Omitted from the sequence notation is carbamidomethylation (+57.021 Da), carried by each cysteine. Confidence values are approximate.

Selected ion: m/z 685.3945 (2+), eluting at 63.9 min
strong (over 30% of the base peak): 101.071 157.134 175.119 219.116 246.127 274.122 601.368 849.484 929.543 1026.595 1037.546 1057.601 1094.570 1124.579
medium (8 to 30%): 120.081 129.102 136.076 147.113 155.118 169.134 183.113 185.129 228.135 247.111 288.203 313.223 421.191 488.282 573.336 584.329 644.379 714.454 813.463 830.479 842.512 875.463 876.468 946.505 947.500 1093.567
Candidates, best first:
- ALQGASQIIAEIR, 99%
Monoisotopic mass: 1368.7725 Da
Intensity explained: 28%
Precursor neutral mass: 1368.774 Da
Order not fixed by the main ion series: A1-L2, G4-A5, A10-E11
Ions assigned: y1 +R at 175.12, y2 +I at 288.20, y4 +AE at 488.28, y5 +I at 601.37, y6 +I at 714.45, y7 +Q at 842.51, y8 +S at 929.54, y10 +GA at 1057.60, b2 +AL at 185.13, a2 at 157.13, Imm-Q at 101.07

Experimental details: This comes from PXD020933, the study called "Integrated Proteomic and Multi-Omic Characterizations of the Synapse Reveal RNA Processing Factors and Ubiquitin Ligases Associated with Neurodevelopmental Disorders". Species in the dataset: Homo sapiens and Mus musculus. Experimental condition: strain: hiPSC-derived induced neurons; material: induced neurons; time: 3 weeks; extract: postsynaptic density fraction. Proteins were proteolysed with trypsin. Instrument = Q Exactive; fragmentation = HCD.